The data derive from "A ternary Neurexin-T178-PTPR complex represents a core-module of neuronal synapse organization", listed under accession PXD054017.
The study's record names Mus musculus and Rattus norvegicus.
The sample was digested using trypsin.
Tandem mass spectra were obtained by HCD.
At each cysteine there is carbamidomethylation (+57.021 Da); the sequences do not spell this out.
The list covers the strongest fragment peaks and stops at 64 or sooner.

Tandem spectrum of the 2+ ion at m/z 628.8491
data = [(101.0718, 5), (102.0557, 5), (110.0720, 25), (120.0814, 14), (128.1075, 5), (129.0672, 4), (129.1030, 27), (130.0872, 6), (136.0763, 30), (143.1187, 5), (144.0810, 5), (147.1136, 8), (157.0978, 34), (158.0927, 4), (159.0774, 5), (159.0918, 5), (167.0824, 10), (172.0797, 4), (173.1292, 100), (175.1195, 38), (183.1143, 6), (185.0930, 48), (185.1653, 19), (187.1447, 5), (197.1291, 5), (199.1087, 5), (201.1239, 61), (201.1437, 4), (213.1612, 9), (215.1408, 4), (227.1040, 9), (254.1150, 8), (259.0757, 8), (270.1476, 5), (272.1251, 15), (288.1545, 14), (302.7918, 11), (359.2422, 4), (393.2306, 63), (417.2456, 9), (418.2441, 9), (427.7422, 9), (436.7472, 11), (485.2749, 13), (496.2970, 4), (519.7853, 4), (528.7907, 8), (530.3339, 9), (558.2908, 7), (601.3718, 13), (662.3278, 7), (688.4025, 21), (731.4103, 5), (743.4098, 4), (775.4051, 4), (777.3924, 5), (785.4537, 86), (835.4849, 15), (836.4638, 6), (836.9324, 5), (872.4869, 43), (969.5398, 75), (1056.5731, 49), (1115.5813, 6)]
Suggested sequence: SISPSPSAILER 0.99
Matched intensity: 72%; Cleavages seen: 9 of 11; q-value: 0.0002; Residues the ladder does not order: S1-I2, L10-E11
Explained peaks: 175.1195 [y1], 417.2456 [y3], 530.3339 [y4], 601.3718 [y5], 688.4025 [y6], 785.4537 [y7], 393.2306 [y7++], 872.4869 [y8], 436.7472 [y8++], 969.5398 [y9], 485.2749 [y9++], 1056.5731 [y10], 528.7907 [y10++], 201.1239 [b2], 288.1545 [b3], 158.0927 [y1-NH3], 427.7422 [y8-H2O++], 519.7853 [y10-H2O++], 183.1143 [b2-H2O], 270.1476 [b3-H2O], 173.1292 [a2], 157.0978 [internal SP-CO], 159.0774 [internal SA], 167.0824 [internal SP-H2O], 185.0930 [internal SP], 254.1150 [internal SPS-H2O], 272.1251 [internal SPS], 102.0557 [imm E]